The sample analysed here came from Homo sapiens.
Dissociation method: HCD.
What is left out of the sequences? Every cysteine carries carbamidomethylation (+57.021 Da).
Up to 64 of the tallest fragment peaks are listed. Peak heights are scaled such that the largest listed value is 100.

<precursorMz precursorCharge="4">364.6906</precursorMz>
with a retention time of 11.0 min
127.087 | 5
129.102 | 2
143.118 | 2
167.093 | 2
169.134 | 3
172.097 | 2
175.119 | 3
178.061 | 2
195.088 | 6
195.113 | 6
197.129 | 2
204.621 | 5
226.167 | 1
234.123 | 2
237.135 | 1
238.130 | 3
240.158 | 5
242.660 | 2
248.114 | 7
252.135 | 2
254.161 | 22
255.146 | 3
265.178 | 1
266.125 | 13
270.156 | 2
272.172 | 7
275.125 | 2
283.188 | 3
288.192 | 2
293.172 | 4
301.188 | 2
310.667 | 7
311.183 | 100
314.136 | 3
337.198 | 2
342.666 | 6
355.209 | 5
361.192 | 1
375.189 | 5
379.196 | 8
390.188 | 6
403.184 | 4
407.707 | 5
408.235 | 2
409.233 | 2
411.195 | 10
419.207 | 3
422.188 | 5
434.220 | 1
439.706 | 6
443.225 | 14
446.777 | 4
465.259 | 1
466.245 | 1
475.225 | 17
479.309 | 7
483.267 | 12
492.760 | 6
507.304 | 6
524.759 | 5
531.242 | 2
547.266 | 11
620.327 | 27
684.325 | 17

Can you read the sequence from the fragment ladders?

At charge 4+, a precursor m/z of 364.6906 gives a neutral mass of 1454.733 Da.

y ladder, starting at 19.018 for water plus a proton, read from the C-terminus:
y1 175.119: +156.101 = R
y2 272.172: +97.053 = P
y3 419.207: +147.035 = M(+15.99)
y4 547.266: +128.059 = Q
y5 684.325: +137.059 = H
MH+ - last y ion: 771.42 = a gap, not read here

b ladder from the N-terminus, baseline proton = 1.007:
b2 254.161: +253.154 = maybe P + R; order not shown
b3 311.183: +57.022 = G
b4 408.235: +97.052 = P
b5 507.304: +99.069 = V

From b 507.304, y 684.325 and the neutral mass: 265.12 = maybe H + Q; order not shown

These singly charged ions give only part of the sequence: [253.154 Da]GPV[265.12 Da]HQM(+15.99)PR.

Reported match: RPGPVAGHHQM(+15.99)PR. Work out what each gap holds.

RP weighs 253.154, for the gap of 253.154.
AGH weighs 265.117, for the gap of 265.12.
Total: 1454.731 Da calculated, 1454.733 Da from the precursor.

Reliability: very strong, 99%
Fragment matches:
* 175.119 = y1
* 272.172 = y2
* 419.207 = y3
* 547.266 = y4
* 684.325 = y5
* 342.666 = y5^2
* 411.195 = y6^2
* 439.706 = y7^2
* 475.225 = y8^2
* 524.759 = y9^2
* 254.161 = b2
* 311.183 = b3
* 408.235 = b4
* 204.621 = b4^2
* 507.304 = b5
* 255.146 = y2-NH3
* 355.209 = y3-CH4SO
* 483.267 = y4-CH4SO
* 620.327 = y5-CH4SO
* 310.667 = y5-CH4SO^2
* 379.196 = y6-CH4SO^2
* 407.707 = y7-CH4SO^2
* 443.225 = y8-CH4SO^2
* 492.760 = y9-CH4SO^2
* 237.135 = b2-NH3
* 293.172 = b3-H2O
* 226.167 = a2
* 283.188 = a3
* 479.309 = a5
* 167.093 = int. GH-CO
* 169.134 = int. PV-CO
* 195.088 = int. GH
* 197.129 = int. PV
* 238.130 = int. HQ-CO
* 252.135 = int. PGP
* 266.125 = int. HQ
* 275.125 = int. HH
* 403.184 = int. HHQ